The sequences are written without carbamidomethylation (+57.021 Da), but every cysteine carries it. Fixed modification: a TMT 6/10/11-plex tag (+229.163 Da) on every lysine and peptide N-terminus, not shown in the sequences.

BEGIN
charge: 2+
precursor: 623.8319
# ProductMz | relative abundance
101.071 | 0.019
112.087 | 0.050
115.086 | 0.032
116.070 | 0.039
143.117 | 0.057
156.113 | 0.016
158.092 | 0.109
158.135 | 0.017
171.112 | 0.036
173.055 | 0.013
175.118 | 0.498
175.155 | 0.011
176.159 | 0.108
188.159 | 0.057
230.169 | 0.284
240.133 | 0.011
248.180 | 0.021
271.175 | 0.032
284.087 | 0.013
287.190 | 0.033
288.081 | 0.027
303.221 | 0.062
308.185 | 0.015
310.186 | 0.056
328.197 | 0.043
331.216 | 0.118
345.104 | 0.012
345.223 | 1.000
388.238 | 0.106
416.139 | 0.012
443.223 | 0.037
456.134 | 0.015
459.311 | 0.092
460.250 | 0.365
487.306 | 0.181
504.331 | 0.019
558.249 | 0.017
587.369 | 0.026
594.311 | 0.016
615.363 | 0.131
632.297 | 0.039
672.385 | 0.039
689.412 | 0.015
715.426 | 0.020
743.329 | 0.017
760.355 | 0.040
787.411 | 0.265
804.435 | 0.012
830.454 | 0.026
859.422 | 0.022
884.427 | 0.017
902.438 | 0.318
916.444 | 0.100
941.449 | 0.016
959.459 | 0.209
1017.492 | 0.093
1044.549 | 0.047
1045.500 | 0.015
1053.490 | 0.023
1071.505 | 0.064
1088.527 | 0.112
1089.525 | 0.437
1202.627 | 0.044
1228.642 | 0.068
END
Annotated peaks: [(101.071, "immonium Q"), (112.087, "immonium R-NH3"), (143.117, "int. GI-CO"), (158.092, "y1-NH3"), (171.112, "int. GI"), (173.055, "int. GD"), (175.118, "y1"), (230.169, "whole tag"), (271.175, "y2-NH3"), (288.081, "int. GDD"), (303.221, "a1"), (328.197, "y3-NH3"), (331.216, "b1"), (345.104, "int. GDDG"), (345.223, "y3"), (388.238, "b2"), (416.139, "int. QGDD"), (443.223, "y4-NH3"), (459.311, "a3"), (460.250, "y4"), (487.306, "b3"), (558.249, "y5-NH3"), (587.369, "a4"), (615.363, "b4"), (632.297, "y6"), (672.385, "b5"), (743.329, "y7-NH3"), (760.355, "y7"), (787.411, "b6"), (859.422, "y8"), (884.427, "b7-H2O"), (902.438, "b7"), (916.444, "y9"), (941.449, "b8-H2O"), (959.459, "b8")]
Ranked matches:
#1 TGVQGDDGIR (0.99)
Modified residues: only the fixed ones; Chemical formula: C48[13C]4H88N15[15N]O19; Theoretical neutral mass: 1245.6516 Da; Share of listed intensity explained: 75%; From protein: Fibrillar collagen NC1 domain-containing protein (NEMVEDRAFT_v1g240904, A7RV66); Species: Nematostella vectensis; Observed mass: 1245.649 Da; Order not fixed by the main ion series: none

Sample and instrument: Sample from Nematostella vectensis. Recorded for this sample: material: decellularized mesoglea (extracellular matrix). The proteins had been digested by trypsin. MS used: Q Exactive.